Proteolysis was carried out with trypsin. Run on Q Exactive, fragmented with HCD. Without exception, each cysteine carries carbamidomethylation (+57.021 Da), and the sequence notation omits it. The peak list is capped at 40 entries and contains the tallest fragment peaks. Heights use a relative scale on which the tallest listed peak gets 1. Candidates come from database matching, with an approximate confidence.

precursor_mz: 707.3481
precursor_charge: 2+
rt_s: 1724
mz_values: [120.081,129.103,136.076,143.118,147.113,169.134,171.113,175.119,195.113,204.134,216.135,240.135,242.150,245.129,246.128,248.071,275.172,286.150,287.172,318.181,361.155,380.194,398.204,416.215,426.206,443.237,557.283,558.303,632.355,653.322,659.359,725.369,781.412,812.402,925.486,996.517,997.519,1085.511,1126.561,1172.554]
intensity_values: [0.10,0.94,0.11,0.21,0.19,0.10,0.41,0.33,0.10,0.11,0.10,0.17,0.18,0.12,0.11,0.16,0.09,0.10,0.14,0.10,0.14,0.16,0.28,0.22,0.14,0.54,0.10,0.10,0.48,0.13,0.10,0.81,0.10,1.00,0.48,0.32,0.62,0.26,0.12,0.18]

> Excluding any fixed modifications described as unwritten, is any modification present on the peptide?
No, none to report.

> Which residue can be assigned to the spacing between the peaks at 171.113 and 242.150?
The peaks are 71.037 apart, matching alanine (A) with residue mass 71.037.

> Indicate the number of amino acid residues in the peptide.
It contains 14 residues.

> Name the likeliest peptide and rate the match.
VAASCISPANPGNR (prob. 99%)

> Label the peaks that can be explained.
143.118 -> a(2), 171.113 -> b(2), 175.119 -> y(1), 242.150 -> b(3), 248.071 -> int. SC, 361.155 -> int. SCI, 380.194 -> int. PANP, 426.206 -> y(4)-NH3, 443.237 -> y(4), 557.283 -> y(5), 725.369 -> y(7), 812.402 -> y(8), 925.486 -> y(9), 1085.511 -> y(10), 1172.554 -> y(11)

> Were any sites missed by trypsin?
Count: 0.

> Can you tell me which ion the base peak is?
m/z 812.402, ion y(8), the last 8 residues (SPANPGNR), charge 1+.

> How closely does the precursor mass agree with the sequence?
That is an error of -1.0 ppm, since the calculated m/z is 707.3488.